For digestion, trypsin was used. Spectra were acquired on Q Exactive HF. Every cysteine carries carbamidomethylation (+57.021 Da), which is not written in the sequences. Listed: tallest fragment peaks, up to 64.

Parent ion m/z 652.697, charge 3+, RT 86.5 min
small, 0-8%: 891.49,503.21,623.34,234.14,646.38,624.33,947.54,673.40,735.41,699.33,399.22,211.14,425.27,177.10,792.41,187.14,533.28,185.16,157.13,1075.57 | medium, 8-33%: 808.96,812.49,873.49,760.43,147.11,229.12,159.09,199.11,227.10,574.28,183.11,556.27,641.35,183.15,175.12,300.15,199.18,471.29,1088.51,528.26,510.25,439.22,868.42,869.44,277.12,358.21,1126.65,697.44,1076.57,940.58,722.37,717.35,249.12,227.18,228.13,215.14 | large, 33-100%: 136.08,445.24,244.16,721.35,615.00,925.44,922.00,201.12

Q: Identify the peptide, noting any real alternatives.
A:
1. IPEFETLWKDLLLNPK	firm

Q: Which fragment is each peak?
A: 147.11 -> y1; 244.16 -> y2; 358.21 -> y3; 471.29 -> y4; 812.49 -> y7; 940.58 -> y8; 1126.65 -> y9; 735.41 -> y12++; 808.96 -> y13++; 873.49 -> y14++; 922.00 -> y15++; 615.00 -> y15+++; 211.14 -> b2; 717.35 -> b6; 699.33 -> b6-H2O; 183.15 -> a2; 503.21 -> internal PEFE; 159.09 -> immonium W
Likely interfering peptide: AGVPTLILLESVNGTVLTR (3+), giving 175.12 -> y1; 228.13 -> b3; 646.38 -> y6; 760.43 -> y7; 1075.57 -> y10